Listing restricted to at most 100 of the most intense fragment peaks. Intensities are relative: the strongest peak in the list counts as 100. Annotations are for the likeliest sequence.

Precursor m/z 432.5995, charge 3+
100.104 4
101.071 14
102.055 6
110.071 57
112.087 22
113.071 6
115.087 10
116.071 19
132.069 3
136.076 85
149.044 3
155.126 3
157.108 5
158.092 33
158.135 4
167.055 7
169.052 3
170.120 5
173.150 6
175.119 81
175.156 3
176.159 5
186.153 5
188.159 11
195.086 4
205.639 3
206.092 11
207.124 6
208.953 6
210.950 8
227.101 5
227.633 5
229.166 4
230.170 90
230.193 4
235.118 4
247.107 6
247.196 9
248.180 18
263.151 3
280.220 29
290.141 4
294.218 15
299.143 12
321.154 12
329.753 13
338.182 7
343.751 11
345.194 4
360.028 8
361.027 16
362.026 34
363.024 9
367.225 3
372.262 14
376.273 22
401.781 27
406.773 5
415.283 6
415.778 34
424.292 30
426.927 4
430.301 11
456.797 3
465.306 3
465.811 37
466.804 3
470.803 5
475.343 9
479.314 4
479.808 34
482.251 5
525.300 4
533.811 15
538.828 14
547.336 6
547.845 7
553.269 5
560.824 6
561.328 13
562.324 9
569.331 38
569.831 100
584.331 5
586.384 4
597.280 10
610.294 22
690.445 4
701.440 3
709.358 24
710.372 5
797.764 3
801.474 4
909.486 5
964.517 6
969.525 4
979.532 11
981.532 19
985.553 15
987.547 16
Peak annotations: y1 +R = 175.119, y2 +Y = 338.182, y4 +SQ = 553.269, y5 +G = 610.294, y6 +V = 709.358, b1++ +(tmt)-K(tmt) = 294.218, b2++ +V = 343.751, b3++ +G = 372.262, b4++ +S = 415.778, b5++ +Q = 479.808, y1-H2O = 157.108, y1-NH3 = 158.092, y2-NH3 = 321.154, b4-H2O++ = 406.773, b5-H2O++ = 470.803, precursor-NH3+++ = 426.927, imm(Q) = 101.071, imm(R-NH3) = 112.087, imm(Y) = 136.076, whole tag = 230.170
Potential peptides:
* (tmt)-K(tmt)VGSQYR (0.99)
Mods: a TMT 6/10/11-plex tag on the N-terminus and a TMT 6/10/11-plex tag on K1
Formula: C52[13C]8H100N14[15N]2O15
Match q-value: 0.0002
Protein match: Complement factor B (CFB, P81187)
Residues: 176-182
Organism: Bos taurus
Residues whose order the peaks leave open: none

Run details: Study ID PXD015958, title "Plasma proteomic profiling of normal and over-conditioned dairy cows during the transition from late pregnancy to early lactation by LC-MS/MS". Source species: Bos taurus. Experimental condition: strain: Holstein; material: blood plasma. Proteolytic enzyme: trypsin. Analysis was carried out on Q Exactive Plus.